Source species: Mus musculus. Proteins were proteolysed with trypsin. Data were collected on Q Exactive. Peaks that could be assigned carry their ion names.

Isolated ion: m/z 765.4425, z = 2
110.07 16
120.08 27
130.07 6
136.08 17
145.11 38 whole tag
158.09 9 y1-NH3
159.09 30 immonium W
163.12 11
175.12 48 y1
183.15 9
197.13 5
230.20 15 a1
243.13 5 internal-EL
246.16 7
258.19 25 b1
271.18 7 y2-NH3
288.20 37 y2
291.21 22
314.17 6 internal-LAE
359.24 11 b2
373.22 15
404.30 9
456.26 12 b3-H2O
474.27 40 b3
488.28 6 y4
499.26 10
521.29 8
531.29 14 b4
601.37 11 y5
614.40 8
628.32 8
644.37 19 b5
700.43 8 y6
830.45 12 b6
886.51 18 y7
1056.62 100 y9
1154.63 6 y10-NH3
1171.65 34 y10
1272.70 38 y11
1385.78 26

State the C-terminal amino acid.
The residue is arginine (R).

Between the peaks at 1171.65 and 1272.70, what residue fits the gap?
The difference is 101.05, which corresponds to threonine (T), residue mass 101.05.

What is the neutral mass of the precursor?
The neutral mass is 1528.870 Da, from (m/z − 1.00728) × 2.

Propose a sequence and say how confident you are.
(+144.10)-LTN(+0.98)GIWVLAELR
Reliability: 99%
Alternatives: none found

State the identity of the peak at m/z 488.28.
You are looking at y4 at m/z 488.28, which corresponds to the last 4 residues (AELR), charge 1+.